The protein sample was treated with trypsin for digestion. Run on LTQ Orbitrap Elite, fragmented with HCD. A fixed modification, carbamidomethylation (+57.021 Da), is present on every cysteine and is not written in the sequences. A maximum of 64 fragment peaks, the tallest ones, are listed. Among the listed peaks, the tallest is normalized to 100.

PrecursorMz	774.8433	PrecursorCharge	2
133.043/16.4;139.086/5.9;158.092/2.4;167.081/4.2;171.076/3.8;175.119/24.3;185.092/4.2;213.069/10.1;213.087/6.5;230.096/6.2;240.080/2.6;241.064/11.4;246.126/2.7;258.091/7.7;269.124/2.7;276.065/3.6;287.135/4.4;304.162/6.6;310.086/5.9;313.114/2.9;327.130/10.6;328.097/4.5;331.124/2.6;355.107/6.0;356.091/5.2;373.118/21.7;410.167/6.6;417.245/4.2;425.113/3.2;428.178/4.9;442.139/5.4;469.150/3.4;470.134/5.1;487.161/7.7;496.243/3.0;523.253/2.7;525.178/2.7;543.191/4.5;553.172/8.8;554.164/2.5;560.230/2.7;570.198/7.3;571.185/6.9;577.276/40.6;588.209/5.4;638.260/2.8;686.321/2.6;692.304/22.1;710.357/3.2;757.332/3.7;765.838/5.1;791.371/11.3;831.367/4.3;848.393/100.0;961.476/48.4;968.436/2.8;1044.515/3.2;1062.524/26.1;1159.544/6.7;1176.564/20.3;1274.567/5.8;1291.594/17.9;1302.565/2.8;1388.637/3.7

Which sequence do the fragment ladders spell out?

At charge 2+, a precursor m/z of 774.8433 gives a neutral mass of 1547.672 Da.

Reading the y ions from the C-terminus, with water plus a proton (19.018) as the start:
y1 175.119: +156.101 = R
y2 304.162: +129.043 = E
y3 417.245: +113.083 = L/I
y4 577.276: +160.031 = C(+57.02)
y5 692.304: +115.028 = D
y6 791.371: +99.067 = V
y7 848.393: +57.022 = G
y8 961.476: +113.083 = L/I
y9 1062.524: +101.048 = T
y10 1176.564: +114.040 = N
y11 1291.594: +115.030 = D
y12 1388.637: +97.043 = P
Step from the final y ion to the whole peptide (MH+): 160.04 = C(+57.02)

b series, reading in from the N-terminus, initial value a proton (1.007):
b2 258.091: +257.084 = maybe C(+57.02) + P, or E + Q; order not shown
b3 373.118: +115.027 = D
b4 487.161: +114.043 = N
b5 588.209: +101.048 = T

CPDNTLGVDCIER, calculated mass 1547.671 Da, is the peptide that was matched. The mass differences alone cannot distinguish L from I.

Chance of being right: 99%
Fragment matches: {"y1": 175.119, "y2": 304.162, "y3": 417.245, "y4": 577.276, "y5": 692.304, "y6": 791.371, "y7": 848.393, "y8": 961.476, "y9": 1062.524, "y10": 1176.564, "y11": 1291.594, "y12": 1388.637, "b2": 258.091, "b3": 373.118, "b4": 487.161, "b5": 588.209, "y1-NH3": 158.092, "y2-NH3": 287.135, "y7-NH3": 831.367, "y9-H2O": 1044.515, "y9-NH3++": 523.253, "y10-NH3": 1159.544, "y11-NH3": 1274.567, "y12-NH3++": 686.321, "b2-H2O": 240.080, "b3-H2O": 355.107, "b4-H2O": 469.150, "b4-NH3": 470.134, "b5-H2O": 570.198, "b5-NH3": 571.185, "a1": 133.043, "a2": 230.096, "p-H2O++": 765.838, "int(PD-CO)": 185.092, "int(PD)": 213.087, "int(DC)": 276.065, "int(DNT-H2O)": 313.114, "int(PDN)": 327.130, "int(DNT)": 331.124, "int(PDNT)": 428.178}